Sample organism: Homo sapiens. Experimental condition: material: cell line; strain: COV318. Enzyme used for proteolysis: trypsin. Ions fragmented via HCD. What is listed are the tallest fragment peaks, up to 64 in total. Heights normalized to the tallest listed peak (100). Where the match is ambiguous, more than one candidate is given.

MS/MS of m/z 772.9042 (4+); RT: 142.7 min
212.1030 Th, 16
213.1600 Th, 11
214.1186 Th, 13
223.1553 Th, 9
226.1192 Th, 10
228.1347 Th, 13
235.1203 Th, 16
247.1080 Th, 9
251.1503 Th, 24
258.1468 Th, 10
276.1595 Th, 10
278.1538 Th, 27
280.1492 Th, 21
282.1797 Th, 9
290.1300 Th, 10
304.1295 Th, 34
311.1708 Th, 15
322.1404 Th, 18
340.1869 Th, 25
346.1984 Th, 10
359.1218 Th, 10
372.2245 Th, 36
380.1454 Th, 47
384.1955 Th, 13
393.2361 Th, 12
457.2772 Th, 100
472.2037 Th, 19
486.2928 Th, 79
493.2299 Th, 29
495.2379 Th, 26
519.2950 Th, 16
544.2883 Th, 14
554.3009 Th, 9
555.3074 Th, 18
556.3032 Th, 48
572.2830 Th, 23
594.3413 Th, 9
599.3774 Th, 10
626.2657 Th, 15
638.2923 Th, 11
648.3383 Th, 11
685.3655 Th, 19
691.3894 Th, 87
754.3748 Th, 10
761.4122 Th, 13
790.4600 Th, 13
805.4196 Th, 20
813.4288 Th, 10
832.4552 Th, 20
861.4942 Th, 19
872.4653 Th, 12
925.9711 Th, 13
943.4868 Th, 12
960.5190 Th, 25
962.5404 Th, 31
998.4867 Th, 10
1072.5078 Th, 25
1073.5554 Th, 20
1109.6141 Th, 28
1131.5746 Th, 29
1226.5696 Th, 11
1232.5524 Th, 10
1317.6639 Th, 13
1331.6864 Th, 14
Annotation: 304.1295 is b3-H2O, 311.1708 is int. PNV, 322.1404 is b3, 346.1984 is y6^2+, 457.2772 is y4, 544.2883 is a5, 555.3074 is y10^2+, 572.2830 is b5, 594.3413 is y5, 685.3655 is b6, 691.3894 is y6, 761.4122 is y13^2+, 790.4600 is y7, 813.4288 is b7, 861.4942 is y8, 925.9711 is b16^2+, 943.4868 is y16-NH3^2+, 962.5404 is y9, 1072.5078 is b10, 1109.6141 is y10
Rank 1: ASYIHLQGSDLRPQFHQFTAVPHPNVK selected as M+1 [good, 90%]
Calculated mass: 3086.5839 Da
Intensity explained: 39%
Bonds covered: 14 of 26
Protein: Serine/threonine-protein phosphatase 5 (PPP5C, P53041)
Observed mass: 3087.588 Da (M+1 peak)